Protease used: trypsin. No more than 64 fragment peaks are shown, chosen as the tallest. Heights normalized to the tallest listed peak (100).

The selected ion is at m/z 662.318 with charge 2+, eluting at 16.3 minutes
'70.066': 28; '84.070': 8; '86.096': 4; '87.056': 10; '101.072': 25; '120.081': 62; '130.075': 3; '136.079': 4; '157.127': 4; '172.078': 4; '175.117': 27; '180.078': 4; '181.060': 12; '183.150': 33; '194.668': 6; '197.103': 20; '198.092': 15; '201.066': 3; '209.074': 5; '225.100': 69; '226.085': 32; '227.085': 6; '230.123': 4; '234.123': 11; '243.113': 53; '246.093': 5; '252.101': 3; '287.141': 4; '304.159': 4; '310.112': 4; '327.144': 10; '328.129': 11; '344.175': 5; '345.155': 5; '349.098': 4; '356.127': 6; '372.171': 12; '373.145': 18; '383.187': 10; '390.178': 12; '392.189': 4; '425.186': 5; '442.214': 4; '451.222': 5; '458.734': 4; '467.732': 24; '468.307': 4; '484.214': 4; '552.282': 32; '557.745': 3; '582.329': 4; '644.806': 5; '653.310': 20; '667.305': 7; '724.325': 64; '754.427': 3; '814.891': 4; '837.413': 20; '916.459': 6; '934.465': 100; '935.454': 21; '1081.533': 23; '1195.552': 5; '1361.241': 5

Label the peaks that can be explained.
175.12 → y1 +R
304.16 → y2 +E
451.22 → y3 +F
552.28 → y4 +T
667.31 → y5 +D
724.33 → y6 +G
837.41 → y7 +I
934.47 → y8 +P
467.73 → y8 2+
1081.53 → y9 +F
1195.55 → y10 +N
243.11 → b2 +QN
390.18 → b3 +F
287.14 → y2-NH3
916.46 → y8-H2O
458.73 → y8-H2O 2+
225.10 → b2-H2O
226.09 → b2-NH3
372.17 → b3-H2O
373.15 → b3-NH3
101.07 → a1
653.31 → parent-H2O 2+
383.19 → internal-PIGD
70.07 → immonium P
86.10 → immonium L/I
87.06 → immonium N
120.08 → immonium F
227.09 → b2-NH3 isotope
935.45 → y8 isotope

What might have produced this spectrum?
QNFPIGDTFER - 0.99

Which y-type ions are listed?
y1, y2, y3, y4, y5, y6, y7, y8, y9 and y10.

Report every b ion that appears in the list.
b2 and b3.